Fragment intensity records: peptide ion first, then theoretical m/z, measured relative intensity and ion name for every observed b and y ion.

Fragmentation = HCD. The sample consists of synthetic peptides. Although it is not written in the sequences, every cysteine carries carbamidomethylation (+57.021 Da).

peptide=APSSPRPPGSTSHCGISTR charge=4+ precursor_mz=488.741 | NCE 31
169.097 9 b2
175.119 3 y1
256.129 1 b3
276.167 1 y2
343.161 1 b4
347.171 4 y6(2+)
363.199 7 y3
415.701 9 y7(2+)
440.214 1 b5
452.882 1 y13(3+)
459.217 5 y8(2+)
476.283 5 y4
509.740 1 y9(2+)
533.304 22 y5
537.267 27 y15(3+)
553.256 1 y10(2+)
566.278 27 y16(3+)
581.767 1 y11(2+)
593.281 1 b18(3+)
595.288 100 y17(3+)
627.639 18 y18(3+)
630.294 3 y12(2+)
678.820 7 y13(2+)
693.335 27 y6
756.870 1 y14(2+)
805.397 6 y15(2+)
830.394 3 y7
848.913 2 y16(2+)
892.429 4 y17(2+)
917.426 1 y8
1356.632 1 y13

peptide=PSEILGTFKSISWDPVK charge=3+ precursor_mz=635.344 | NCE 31
147.113 29 y1
185.092 24 b2
246.181 5 y2
314.135 36 b3
343.234 100 y3
427.219 32 b4
458.261 8 y4
530.295 8 y9(2+)
530.787 9 b10(2+)
540.303 13 b5
587.329 2 b11(2+)
597.324 4 b6
603.830 4 y10(2+)
630.845 1 b12(2+)
644.340 7 y5
654.353 4 y11(2+)
682.864 22 y12(2+)
698.372 4 b7
731.372 27 y6
739.406 27 y13(2+)
781.398 17 b14(2+)
795.948 16 y14(2+)
829.925 1 b15(2+)
844.456 11 y7
845.440 6 b8
860.469 22 y15(2+)
879.459 1 b16(2+)
903.985 51 y16(2+)
931.488 36 y8
973.535 2 b9
1059.583 8 y9
1060.567 6 b10
1173.651 2 b11
1206.652 4 y10
1307.699 2 y11
1364.721 6 y12
1477.805 2 y13

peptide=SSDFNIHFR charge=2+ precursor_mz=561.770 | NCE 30
175.071 17 b2
175.119 28 y1
286.669 2 y4(2+)
290.098 38 b3
322.187 49 y2
343.690 8 y5(2+)
417.224 36 y6(2+)
437.167 5 b4
459.246 100 y3
474.738 31 y7(2+)
518.254 28 y8(2+)
551.210 11 b5
572.330 48 y4
664.294 10 b6
686.373 80 y5
801.353 7 b7
833.442 43 y6
948.469 51 y7
1035.501 5 y8

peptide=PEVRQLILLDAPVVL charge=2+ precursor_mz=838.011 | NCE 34
132.102 2 y1
227.103 5 b2
231.170 24 y2
326.171 2 b3
330.239 1 y3
418.753 27 b7(2+)
427.292 26 y4
475.295 40 b8(2+)
482.272 7 b4
498.329 3 y5
531.837 12 b9(2+)
589.351 100 b10(2+)
624.869 24 b11(2+)
673.396 11 b12(2+)
722.930 1 b13(2+)
723.415 16 b6
836.499 38 b7
949.583 32 b8
952.608 2 y9
1062.667 16 b9
1177.694 84 b10
1248.731 78 b11
1444.852 10 b13
1448.920 1 y13
1543.921 1 b14

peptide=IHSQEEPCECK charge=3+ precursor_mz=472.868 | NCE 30
147.113 6 y1
251.150 19 b2
298.145 10 b5(2+)
307.143 20 y2
338.182 7 b3
347.138 81 y5(2+)
362.667 4 b6(2+)
436.186 16 y3
466.241 13 b4
595.283 41 b5
596.217 31 y4
693.269 100 y5
724.326 21 b6
822.312 2 y6

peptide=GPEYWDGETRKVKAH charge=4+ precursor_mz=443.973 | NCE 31
155.081 37 b2
156.077 71 y1
227.114 19 y2
227.642 2 y4(2+)
280.512 7 y7(3+)
284.124 29 b3
291.690 1 y5(2+)
323.526 2 y8(3+)
342.533 26 y9(3+)
355.209 8 y3
369.740 2 y6(2+)
380.876 7 y10(3+)
420.264 34 y7(2+)
442.902 6 y11(3+)
447.187 8 b4
454.277 3 y4
484.785 14 y8(2+)
497.256 7 y12(3+)
513.296 100 y9(2+)
540.271 3 y13(3+)
570.810 100 y10(2+)
572.622 1 y14(3+)
582.372 1 y5
633.267 2 b5
663.849 36 y11(2+)
745.381 3 y12(2+)
748.294 1 b6
1140.612 1 y10

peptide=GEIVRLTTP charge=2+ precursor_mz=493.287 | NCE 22
116.071 74 y1
187.071 14 b2
217.118 29 y2
300.155 10 b3
400.255 12 y7(2+)
435.756 7 b8(2+)
587.351 6 y5
686.420 22 y6
769.457 36 b7
799.504 13 y7
870.504 100 b8

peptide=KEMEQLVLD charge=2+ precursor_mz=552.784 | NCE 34
134.045 24 y1
247.129 100 y2
258.145 3 b2
323.647 14 b5(2+)
346.197 2 y3
380.189 8 b6(2+)
389.185 2 b3
429.723 2 b7(2+)
518.228 8 b4
646.286 44 b5
759.371 89 b6
858.439 82 b7
971.523 6 b8